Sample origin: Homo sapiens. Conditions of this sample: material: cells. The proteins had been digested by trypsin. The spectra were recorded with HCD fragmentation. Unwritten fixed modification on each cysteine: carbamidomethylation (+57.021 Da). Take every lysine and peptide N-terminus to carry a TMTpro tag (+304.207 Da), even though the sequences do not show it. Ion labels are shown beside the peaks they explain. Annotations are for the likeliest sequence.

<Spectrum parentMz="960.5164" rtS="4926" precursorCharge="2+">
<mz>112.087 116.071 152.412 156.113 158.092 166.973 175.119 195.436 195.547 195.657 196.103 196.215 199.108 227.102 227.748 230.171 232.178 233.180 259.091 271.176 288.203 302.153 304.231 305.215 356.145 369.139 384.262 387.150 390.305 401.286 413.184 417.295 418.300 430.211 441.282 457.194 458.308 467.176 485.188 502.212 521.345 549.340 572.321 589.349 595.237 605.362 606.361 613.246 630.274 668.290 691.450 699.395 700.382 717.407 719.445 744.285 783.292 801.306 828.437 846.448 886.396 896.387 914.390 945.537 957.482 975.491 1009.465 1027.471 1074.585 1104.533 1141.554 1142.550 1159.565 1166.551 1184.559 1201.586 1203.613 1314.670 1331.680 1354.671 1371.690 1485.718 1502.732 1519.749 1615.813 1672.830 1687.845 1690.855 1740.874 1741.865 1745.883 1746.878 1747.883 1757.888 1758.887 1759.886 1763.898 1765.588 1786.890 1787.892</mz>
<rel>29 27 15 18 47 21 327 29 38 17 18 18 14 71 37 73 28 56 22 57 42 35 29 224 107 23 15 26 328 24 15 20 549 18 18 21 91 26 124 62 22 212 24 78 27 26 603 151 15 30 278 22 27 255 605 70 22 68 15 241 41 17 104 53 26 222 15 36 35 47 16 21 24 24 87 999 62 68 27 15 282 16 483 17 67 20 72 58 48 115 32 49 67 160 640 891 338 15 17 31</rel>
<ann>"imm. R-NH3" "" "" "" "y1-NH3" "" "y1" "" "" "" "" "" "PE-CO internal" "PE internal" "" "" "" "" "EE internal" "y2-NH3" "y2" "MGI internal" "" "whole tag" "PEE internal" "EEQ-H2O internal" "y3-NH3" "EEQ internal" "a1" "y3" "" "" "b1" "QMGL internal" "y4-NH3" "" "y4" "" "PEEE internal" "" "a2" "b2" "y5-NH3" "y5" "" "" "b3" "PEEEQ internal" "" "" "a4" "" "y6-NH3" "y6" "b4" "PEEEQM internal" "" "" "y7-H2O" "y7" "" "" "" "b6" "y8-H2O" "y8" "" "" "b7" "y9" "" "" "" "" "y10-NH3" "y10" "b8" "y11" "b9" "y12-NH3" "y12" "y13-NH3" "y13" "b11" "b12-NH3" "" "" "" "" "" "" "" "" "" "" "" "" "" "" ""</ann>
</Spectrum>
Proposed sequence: IMGIPEEEQMGLLR (99%)
Mods: only the fixed ones
Precursor error: +0.1 ppm
Backbone bonds with an ion: 13 of 13
Protein: Myosin-9 (MYH9, P35579)
Position in protein: 328-341
Observed mass: 1919.018 Da